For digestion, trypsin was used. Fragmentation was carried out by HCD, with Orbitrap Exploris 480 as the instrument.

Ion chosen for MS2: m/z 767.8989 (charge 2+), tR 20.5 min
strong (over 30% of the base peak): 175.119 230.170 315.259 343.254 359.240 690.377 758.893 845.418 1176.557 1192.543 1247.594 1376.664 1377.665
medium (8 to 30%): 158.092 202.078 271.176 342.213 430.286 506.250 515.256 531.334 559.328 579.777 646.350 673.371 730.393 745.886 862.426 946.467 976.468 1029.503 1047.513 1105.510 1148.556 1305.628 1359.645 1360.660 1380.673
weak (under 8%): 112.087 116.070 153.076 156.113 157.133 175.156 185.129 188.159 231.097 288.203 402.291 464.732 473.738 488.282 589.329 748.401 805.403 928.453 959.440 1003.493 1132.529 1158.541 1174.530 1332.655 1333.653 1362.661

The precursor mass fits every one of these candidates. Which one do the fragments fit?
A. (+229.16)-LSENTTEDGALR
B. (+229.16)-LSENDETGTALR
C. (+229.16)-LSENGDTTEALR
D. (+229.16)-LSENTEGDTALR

Which one? C, (+229.16)-LSENGDTTEALR. The b and y ion matches total 14 for A, 14 for B, 21 for C and 14 for D.

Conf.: 0.99
Peaks accounted for: 175.119 y1+, 288.203 y2+, 359.240 y3+, 488.282 y4+, 589.329 y5+, 690.377 y6+, 805.403 y7+, 862.426 y8+, 976.468 y9+, 1105.510 y10+, 1192.543 y11+, 343.254 b1+, 430.286 b2+, 559.328 b3+, 673.371 b4+, 730.393 b5+, 845.418 b6+, 946.467 b7+, 1047.513 b8+, 1176.557 b9+, 1247.594 b10+, 158.092 y1-NH3+, 271.176 y2-NH3+, 342.213 y3-NH3+, 959.440 y9-NH3+, 1174.530 y11-H2O+, 928.453 b7-H2O+, 1029.503 b8-H2O+, 1158.541 b9-H2O+, 315.259 a1+, 402.291 a2+, 531.334 a3+, 1148.556 a9+, 758.893 parent-H2O++, 157.133 int AL-CO, 185.129 int AL, 231.097 int TE, 112.087 immonium R-NH3, 230.170 cleaved tag